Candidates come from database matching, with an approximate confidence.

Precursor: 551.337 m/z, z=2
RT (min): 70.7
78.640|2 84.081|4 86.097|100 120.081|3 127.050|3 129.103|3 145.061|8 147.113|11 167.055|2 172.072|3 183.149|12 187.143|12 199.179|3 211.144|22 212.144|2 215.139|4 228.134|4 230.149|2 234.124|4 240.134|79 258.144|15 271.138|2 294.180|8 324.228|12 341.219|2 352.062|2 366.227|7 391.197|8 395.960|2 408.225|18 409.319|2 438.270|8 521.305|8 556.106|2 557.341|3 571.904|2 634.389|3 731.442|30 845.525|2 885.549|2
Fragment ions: {"147.113": "y1+", "294.180": "y2+", "408.225": "y3+", "521.305": "y4+", "634.389": "y5+", "731.442": "y6+", "366.227": "y6++", "145.061": "b1+", "258.144": "b2+", "129.103": "y1-H2O+", "391.197": "y3-NH3+", "240.134": "b2-H2O+", "230.149": "a2+", "183.149": "LP-CO internal", "211.144": "LP internal", "228.134": "IN internal", "324.228": "ILP internal", "341.219": "LIN internal", "438.270": "PLIN internal", "84.081": "Imm-K-NH3", "86.097": "Imm-L/I", "120.081": "Imm-F"}
Putative peptide: (+43.01)-TILPLINFK
Confidence in the match: very strong
Mods: carbamylation on the N-terminus; Chemical formula: C53H88N12O13; Theoretical neutral mass: 1100.6594 Da; Precursor neutral mass: 1100.659 Da; Order not shown by the fragments: none

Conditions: The biological material was derived from Homo sapiens. Sample conditions: material: lung tissue; clinical group: lung squamous cell carcinoma tumor; method: label-free LC-MS/MS, Q Exactive, basic reversed-phase fractionation; fraction: bRPLC fraction 07. For digestion, trypsin was used. Fragmented using HCD.